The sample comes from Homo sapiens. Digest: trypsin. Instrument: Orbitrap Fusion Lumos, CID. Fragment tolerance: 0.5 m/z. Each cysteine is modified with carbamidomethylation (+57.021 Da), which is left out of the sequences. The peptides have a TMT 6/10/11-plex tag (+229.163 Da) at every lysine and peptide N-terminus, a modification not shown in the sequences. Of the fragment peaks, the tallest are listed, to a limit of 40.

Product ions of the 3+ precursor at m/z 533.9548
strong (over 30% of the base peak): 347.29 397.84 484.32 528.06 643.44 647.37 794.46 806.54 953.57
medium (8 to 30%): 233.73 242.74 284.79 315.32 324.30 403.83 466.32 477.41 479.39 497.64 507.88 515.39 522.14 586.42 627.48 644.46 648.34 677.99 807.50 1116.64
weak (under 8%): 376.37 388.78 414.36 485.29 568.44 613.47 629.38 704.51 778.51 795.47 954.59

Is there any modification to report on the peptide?
No, nothing to report.

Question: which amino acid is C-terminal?
Arginine (R).

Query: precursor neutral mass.
1598.843 Da, which is the difference m/z − 1.00728 multiplied by 3.

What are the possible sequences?
AITAGYFYHTAR (prob. 0.99)

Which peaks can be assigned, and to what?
{"347.29": "y(3) +TAR", "484.32": "y(4) +H", "242.74": "y(4) 2+", "647.37": "y(5) +Y", "324.30": "y(5) 2+", "794.46": "y(6) +F", "397.84": "y(6) 2+", "479.39": "y(7) 2+ +Y", "507.88": "y(8) 2+ +G", "414.36": "b(2) +AI", "515.39": "b(3) +T", "586.42": "b(4) +A", "643.44": "b(5) +G", "806.54": "b(6) +Y", "403.83": "b(6) 2+", "953.57": "b(7) +F", "477.41": "b(7) 2+", "1116.64": "b(8) +Y", "627.48": "b(9) 2+ +H", "677.99": "b(10) 2+ +T", "466.32": "y(4)-H2O", "629.38": "y(5)-H2O", "388.78": "y(6)-H2O 2+", "568.44": "b(4)-H2O", "704.51": "b(11)-H2O 2+", "778.51": "a(6)", "528.06": "prec-H2O 3+", "485.29": "y(4) isotope", "644.46": "b(5) isotope", "648.34": "y(5) isotope", "795.47": "y(6) isotope", "807.50": "b(6) isotope", "954.59": "b(7) isotope"}

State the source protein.
Pre-mRNA-splicing factor ATP-dependent RNA helicase DHX16 (DHX16, O60231), residues 942 to 953.